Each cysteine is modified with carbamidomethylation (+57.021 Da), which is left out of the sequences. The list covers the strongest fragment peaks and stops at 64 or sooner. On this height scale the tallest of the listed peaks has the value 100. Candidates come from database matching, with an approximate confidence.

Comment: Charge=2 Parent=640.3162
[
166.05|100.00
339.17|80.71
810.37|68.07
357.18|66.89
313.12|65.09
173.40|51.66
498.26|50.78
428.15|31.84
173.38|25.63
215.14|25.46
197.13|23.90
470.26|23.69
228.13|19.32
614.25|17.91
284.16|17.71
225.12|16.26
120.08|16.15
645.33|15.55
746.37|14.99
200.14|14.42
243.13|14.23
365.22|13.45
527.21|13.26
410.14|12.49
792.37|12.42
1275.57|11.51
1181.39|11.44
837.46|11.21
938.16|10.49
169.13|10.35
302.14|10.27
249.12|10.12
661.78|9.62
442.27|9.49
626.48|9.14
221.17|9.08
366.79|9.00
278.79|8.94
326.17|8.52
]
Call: EINLPVSVDFM(+15.99)
Confidence: 99%
Also possible: -
Molecular formula: C57H90N12O19S; Precursor error: +1.0 ppm; Share of listed intensity explained: 79%; Source protein: Hypoxanthine phosphoribosyltransferase (hpt, A0A0D8FUN1); Position in protein: 59-69; Neutral mass: 1278.618 Da; Peptide ends: one end was not made by the enzyme; Order not fixed by the main ion series: E1-I2, P5-V6
Assignments: imm(F) 120.08; y(1) 166.05; int PV-CO 169.13; int PV 197.13; int IN-CO 200.14; a(2) 215.14; b(2)-H2O 225.12; int IN 228.13; b(2) 243.13; y(2)-CH4SO 249.12; int PVS 284.16; int SVD 302.14; y(2) 313.12; b(3)-H2O 339.17; b(3) 357.18; y(3)-H2O 410.14; y(3) 428.15; b(4) 470.26; int PVSVD 498.26; y(4) 527.21; y(5) 614.25; int PVSVDF 645.33; y(7)-CH4SO 746.37; y(7)-H2O 792.37; y(7) 810.37

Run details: The sample analysed here came from Ferrimicrobium acidiphilum DSM 19497. The protease used was trypsin. The instrument in this experiment was Orbitrap Fusion; ions were fragmented by HCD.